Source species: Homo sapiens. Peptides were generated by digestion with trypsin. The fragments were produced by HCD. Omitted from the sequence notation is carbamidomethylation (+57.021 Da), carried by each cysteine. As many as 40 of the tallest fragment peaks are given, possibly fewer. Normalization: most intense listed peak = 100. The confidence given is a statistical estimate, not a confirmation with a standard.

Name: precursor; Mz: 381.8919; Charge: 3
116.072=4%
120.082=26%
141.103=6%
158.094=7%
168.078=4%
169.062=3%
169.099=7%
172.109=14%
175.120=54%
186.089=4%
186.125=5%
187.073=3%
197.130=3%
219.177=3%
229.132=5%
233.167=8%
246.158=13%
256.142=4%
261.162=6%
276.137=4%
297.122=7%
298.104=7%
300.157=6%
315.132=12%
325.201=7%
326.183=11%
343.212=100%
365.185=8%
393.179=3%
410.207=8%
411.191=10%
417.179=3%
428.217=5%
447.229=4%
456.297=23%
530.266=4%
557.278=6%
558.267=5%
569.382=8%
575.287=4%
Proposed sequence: QGEIFLLPAR (prob. 0.99)
Modifications: none
Explained intensity: 89%
Backbone bonds with an ion: 8 of 9
Precursor neutral mass: 1142.654 Da
Residues whose order the peaks leave open: Q1-G2
Peaks accounted for: 120.082 imm F | 141.103 internal PA-CO | 158.094 a_2 | 168.078 b_2-H2O | 169.062 b_2-NH3 | 169.099 internal PA | 172.109 y_3^2+ | 175.120 y_1 | 186.089 b_2 | 187.073 internal GE | 229.132 y_2-NH3 | 233.167 internal IF-CO | 246.158 y_2 | 261.162 internal IF | 297.122 b_3-H2O | 298.104 b_3-NH3 | 300.157 internal GEI | 315.132 b_3 | 325.201 y_3-H2O | 326.183 y_3-NH3 | 343.212 y_3 | 410.207 b_4-H2O | 411.191 b_4-NH3 | 428.217 b_4 | 447.229 internal GEIF | 456.297 y_4 | 557.278 b_5-H2O | 569.382 y_5 | 575.287 b_5